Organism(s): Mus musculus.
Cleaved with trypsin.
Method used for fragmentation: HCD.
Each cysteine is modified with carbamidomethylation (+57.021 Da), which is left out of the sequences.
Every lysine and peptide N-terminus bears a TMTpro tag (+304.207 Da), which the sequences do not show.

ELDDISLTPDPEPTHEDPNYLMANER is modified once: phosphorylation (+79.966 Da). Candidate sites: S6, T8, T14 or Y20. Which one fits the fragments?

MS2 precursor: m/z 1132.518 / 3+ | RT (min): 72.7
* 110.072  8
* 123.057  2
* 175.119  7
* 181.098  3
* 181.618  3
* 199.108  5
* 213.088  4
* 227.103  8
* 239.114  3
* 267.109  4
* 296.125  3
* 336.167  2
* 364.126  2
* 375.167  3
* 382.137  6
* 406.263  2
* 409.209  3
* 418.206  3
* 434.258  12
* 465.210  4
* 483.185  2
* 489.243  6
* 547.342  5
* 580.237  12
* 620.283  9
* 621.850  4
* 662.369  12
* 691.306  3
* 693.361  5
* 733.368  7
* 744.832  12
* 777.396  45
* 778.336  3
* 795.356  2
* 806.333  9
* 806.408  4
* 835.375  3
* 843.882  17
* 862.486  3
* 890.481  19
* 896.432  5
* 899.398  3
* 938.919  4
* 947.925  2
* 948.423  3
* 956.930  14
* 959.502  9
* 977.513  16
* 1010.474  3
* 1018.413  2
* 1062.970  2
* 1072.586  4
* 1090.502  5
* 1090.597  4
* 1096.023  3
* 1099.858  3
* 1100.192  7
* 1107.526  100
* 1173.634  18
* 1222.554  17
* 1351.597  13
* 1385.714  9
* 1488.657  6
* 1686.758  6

The assignment to T8 agrees with b6 at 977.513 and b7 at 1090.597, while the assignment to S6 does not. The assignment to T8 agrees with y14^2 at 843.882, y16^2 at 956.930 and y14 at 1686.758, while the assignment to T14 does not. Placement on T8 fits y14^2 at 843.882, y9 at 1107.526 and y10 at 1222.554; placement on Y20 does not. The site is T8, that is, ELDDISLT[+79.9663]PDPEPTHEDPNYLMANER.

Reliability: very high, 99%
Annotation:
  110.072 imm(H)
  175.119 y1
  181.098 internal PT-H2O
  199.108 internal PT
  213.088 internal PD
  227.103 internal PE
  239.114 internal TH
  267.109 internal HE
  336.167 internal PTH
  364.126 internal SLT[+79.9663]-H2O
  375.167 internal PNY
  382.137 internal SLT[+79.9663]
  406.263 a1
  418.206 y3
  434.258 b1
  465.210 internal EPTH
  483.185 internal THED
  489.243 y4
  547.342 b2
  580.237 internal PTHED
  620.283 y5
  662.369 b3
  691.306 internal PEPTHE
  733.368 y6
  744.832 y12^2
  777.396 b4
  795.356 y13^2
  835.375 y14-NH3^2
  843.882 y14^2
  862.486 a5
  890.481 b5
  896.432 y7
  899.398 y15-H2O^2
  947.925 y16-H2O^2
  948.423 y16-NH3^2
  956.930 y16^2
  959.502 b6-H2O
  977.513 b6
  1010.474 y8
  1062.970 y18^2
  1072.586 b7-H2O
  1090.502 y9-NH3
  1090.597 b7
  1096.023 b17-H3PO4^2
  1099.858 parent-H3PO4^3
  1100.192 parent-H3PO4^3 13C
  1107.526 y9
  1173.634 b8-H3PO4
  1222.554 y10
  1351.597 y11
  1385.714 b10-H3PO4
  1488.657 y12
  1686.758 y14